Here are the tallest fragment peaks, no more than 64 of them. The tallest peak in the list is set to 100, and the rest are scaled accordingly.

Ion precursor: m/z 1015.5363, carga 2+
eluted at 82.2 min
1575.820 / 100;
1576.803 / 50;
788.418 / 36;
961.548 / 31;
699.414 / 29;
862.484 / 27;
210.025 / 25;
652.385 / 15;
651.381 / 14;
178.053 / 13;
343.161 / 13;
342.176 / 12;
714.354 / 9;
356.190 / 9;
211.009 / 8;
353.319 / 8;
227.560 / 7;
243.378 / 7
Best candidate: AINGVPASEMVVYPAKGQAK, 0.90
PTMs: none
Formula: C90H148N24O27S
Bonds covered: 5 of 19
Protein's organism: Pseudomonas aeruginosa
Explained peaks: b4 (356.19), y7 (699.41), y15 2+ (788.42), y8 (862.48), y9 (961.55), y15 (1575.82)

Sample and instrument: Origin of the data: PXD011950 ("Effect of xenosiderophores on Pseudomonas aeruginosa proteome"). The material is from Pseudomonas aeruginosa PAO1. Digested with trypsin. Source instrument: Q Exactive.